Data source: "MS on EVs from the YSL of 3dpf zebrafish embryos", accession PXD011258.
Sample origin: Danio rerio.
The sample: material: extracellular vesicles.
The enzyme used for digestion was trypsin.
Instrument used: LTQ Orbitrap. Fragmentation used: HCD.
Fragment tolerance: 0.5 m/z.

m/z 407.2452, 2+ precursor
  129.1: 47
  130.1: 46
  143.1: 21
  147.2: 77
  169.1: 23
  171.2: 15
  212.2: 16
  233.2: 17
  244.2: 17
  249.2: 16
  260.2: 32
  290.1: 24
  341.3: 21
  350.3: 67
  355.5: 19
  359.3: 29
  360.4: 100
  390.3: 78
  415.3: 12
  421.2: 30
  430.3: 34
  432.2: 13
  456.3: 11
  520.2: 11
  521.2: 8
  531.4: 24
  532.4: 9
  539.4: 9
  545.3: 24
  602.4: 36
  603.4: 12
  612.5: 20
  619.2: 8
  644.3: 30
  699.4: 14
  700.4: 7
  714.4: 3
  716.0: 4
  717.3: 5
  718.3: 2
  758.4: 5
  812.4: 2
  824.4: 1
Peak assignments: y(1) at 147.2 | y(2) at 260.2 | y(3) at 359.3 | y(4) at 430.3 | y(5) at 531.4 | y(6) at 602.4 | y(7) at 699.4 | y(7)^2+ at 350.3 | b(2) at 212.2 | y(1)-18 at 129.1 | y(3)-18 or y(7)-18^2+ at 341.3 | y(5) isotope at 532.4 | y(6) isotope at 603.4 | y(7) isotope at 700.4
Top candidate: NPATAVLK
Assignment confidence: 99%
Next best: none
Mods: none | Theoretical neutral mass: 812.4756 Da | Mass error: +0.3 ppm | Backbone bonds with an ion: 7 of 7 | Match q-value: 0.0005 | Neutral mass: 812.476 Da | Order not shown by the fragments: none